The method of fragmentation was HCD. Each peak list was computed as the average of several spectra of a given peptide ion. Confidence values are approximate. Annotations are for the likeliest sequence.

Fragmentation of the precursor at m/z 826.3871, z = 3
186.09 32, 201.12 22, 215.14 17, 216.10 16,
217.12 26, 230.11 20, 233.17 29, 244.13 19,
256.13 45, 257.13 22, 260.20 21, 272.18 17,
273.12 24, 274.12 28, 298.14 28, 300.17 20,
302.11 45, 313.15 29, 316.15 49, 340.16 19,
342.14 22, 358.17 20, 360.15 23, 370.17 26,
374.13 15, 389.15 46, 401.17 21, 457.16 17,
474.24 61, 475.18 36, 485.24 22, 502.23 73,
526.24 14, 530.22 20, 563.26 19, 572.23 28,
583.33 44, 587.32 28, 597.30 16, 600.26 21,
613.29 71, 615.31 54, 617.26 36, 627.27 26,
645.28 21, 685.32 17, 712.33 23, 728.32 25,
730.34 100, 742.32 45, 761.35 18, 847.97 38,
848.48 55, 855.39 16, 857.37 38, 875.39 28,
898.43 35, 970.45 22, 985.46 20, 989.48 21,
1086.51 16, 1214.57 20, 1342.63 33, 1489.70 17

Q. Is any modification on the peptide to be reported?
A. No, there is none to report.

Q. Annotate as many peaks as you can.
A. 217.12: y2, 201.12: b2, 316.15: b3, 502.23: b4, 615.31: b5, 730.34: b6, 898.43: b8, 985.46: b9, 1086.51: b10, 1214.57: b12, 1342.63: b13, 1489.70: b14, 256.13: y3-H2O, 313.15: y4-H2O, 370.17: y5-H2O, 572.23: y7-H2O, 685.32: y8-H2O, 857.37: y10-H2O, 970.45: y11-H2O, 298.14: b3-H2O, 597.30: b5-H2O, 712.33: b6-H2O, 474.24: a4, 587.32: a5, 216.10: internal-GGT, 230.11: internal-TGA, 257.13: internal-GAQ, 272.18: internal-WL-CO, 273.12: internal-GGGT, 274.12: internal-DW-CO, 300.17: internal-WL, 302.11: internal-DW, 358.17: internal-TGAQ, 389.15: internal-SDW, 401.17: internal-DGLD, 485.24: internal-PASTGA, 530.22: internal-DWLD

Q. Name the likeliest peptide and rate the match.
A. LSDWLDPASTGAQFIDGLDSGGGTP
Confidence: 0.99

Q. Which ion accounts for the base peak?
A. m/z 730.34 is identified as b6, representing the first 6 residues (LSDWLD), charge 1+.

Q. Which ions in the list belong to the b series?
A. b2, b3, b4, b5, b6, b8, b9, b10, b12, b13 and b14.

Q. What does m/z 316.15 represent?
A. The peak at m/z 316.15 is assigned to b3, which represents the first 3 residues (LSD), charge 1+.

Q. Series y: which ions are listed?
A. y2.